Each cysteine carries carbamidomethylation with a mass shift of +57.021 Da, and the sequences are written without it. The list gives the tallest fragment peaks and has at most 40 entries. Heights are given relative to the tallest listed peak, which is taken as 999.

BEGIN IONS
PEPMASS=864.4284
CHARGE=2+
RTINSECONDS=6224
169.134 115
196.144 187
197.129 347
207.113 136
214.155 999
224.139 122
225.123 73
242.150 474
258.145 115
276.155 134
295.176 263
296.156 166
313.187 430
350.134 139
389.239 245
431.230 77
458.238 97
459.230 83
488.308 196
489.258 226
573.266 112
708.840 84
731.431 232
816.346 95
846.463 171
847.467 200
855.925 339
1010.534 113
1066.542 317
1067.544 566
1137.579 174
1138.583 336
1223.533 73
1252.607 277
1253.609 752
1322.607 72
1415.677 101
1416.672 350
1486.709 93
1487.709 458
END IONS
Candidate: QIAYN[+0.9840]AGYDGSVVLEK
Estimated probability: 99%
Also possible: none
Mods: deamidation on N5; Elemental formula: C77H118N18O27; Error: +0.5 ppm; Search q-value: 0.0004; Source protein: Chaperonin GroEL (groEL, O67943); Protein positions: 453-468; Species: Aquifex aeolicus; Measured neutral mass: 1726.842 Da; Order not fixed by the main ion series: Q1-I2, G7-Y8, G10-V12, E15-K16
What each peak is: 214.155 a2; 242.150 b2; 313.187 b3; 1066.542 y10; 1252.607 y12; 295.176 b3-18; 389.239 y3; 731.431 y7; 488.308 y4; 1137.579 y11; 846.463 y8; 350.134 int AYN[+0.9840]; 276.155 y2; 224.139 b2-18; 258.145 y2-18; 573.266 b5-18; 1415.677 y13; 458.238 b4-18; 1486.709 y14; 1223.533 b12-17; 225.123 b2-17

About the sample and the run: Species of origin: Aquifex aeolicus. The sample: strain: VF5; material: cells; medium: SME mineral medium with thiosulfate under H2/CO2; time: late exponential phase; extract: total protein extract (5% SDS), S-Trap digestion. Proteolysis was carried out with trypsin. Instrument: Q Exactive, HCD.